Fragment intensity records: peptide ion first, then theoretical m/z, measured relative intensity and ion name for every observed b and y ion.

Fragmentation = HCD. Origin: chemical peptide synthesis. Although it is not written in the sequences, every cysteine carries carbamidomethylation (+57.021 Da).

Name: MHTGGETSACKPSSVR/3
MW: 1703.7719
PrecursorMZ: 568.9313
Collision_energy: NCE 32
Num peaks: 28
175.119 70 y1
269.107 739 b2
273.156 60 y5++
337.203 30 y6++
361.219 10 y3
370.154 90 b3
417.219 40 y7++
448.251 50 y4
452.737 30 y8++
496.253 50 y9++
545.304 999 y5
546.777 110 y10++
611.298 30 y11++
613.240 30 b6
639.809 70 y12++
668.320 350 y13++
673.399 130 y6
714.288 30 b7
718.844 859 y14++
787.373 100 y15++
801.320 20 b8
833.430 160 y7
872.357 50 b9
904.467 90 y8
991.499 100 y9
1032.387 50 b10
1092.547 50 y10
1335.632 10 y13

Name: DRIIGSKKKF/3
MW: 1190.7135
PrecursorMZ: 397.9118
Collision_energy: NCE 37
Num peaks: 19
166.086 220 y1
272.135 999 b2
275.689 20 y4++
294.181 170 y2
319.205 40 y5++
347.716 20 y6++
385.219 689 b3
404.258 20 y7++
422.276 130 y3
449.777 40 b8++
498.303 70 b4
513.825 20 b9++
550.371 30 y4
555.325 130 b5
637.403 20 y5
642.357 50 b6
694.425 50 y6
770.452 150 b7
898.547 40 b8

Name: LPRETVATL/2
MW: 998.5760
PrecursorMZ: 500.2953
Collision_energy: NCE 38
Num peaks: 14
132.102 619 y1
211.144 20 b2
233.150 719 y2
299.171 40 b5++
348.706 20 b6++
367.245 80 b3
434.748 40 b8++
496.288 60 b4
597.336 559 b5
696.404 799 b6
767.441 999 b7
789.446 40 y7
868.489 260 b8
886.499 130 y8

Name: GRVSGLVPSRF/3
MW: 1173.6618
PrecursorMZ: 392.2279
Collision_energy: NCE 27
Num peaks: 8
253.640 260 y4++
285.672 10 b6++
409.219 100 y3
457.252 90 b5
506.272 999 y4
570.336 819 b6
605.341 20 y5
669.404 90 b7

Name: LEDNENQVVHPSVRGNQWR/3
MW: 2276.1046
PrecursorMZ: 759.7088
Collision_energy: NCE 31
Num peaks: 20
175.119 116 y1
243.134 256 b2
358.161 81 b3
472.204 46 b4
501.765 46 y8++
550.291 999 y9++
601.246 70 b5
618.821 918 y10++
660.321 58 y5
668.355 871 y11++
715.289 35 b6
717.889 604 y12++
781.919 441 y13++
838.940 720 y14++
843.348 23 b7
903.461 290 y15++
960.483 279 y16++
1017.996 674 y17++
1082.518 256 y18++
1178.544 35 b10

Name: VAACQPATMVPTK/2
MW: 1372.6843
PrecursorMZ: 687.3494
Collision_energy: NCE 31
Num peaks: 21
147.113 80 y1
171.113 320 b2
242.150 150 b3
248.160 50 y2
345.213 819 y3
402.181 90 b4
422.733 30 y8++
444.282 110 y4
530.239 80 b5
566.778 40 y10++
575.322 50 y5
676.370 70 y6
747.407 60 y7
799.377 20 b8
844.460 999 y8
930.417 40 b9
972.518 130 y9
1029.486 20 b10
1132.549 100 y10
1203.586 110 y11
1274.623 30 y12

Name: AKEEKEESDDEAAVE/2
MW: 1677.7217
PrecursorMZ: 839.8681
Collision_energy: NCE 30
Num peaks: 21
148.060 260 y1
200.139 170 b2
247.129 559 y2
318.166 60 y3
329.182 70 b3
458.225 110 b4
581.249 210 b10++
586.320 120 b5
645.770 290 b11++
681.289 999 b12++
715.362 120 b6
716.807 979 b13++
766.342 300 b14++
844.405 150 b7
931.437 60 b8
1046.464 80 b9
1161.491 100 b10
1290.533 80 b11
1361.570 200 b12
1432.607 410 b13
1479.597 30 y13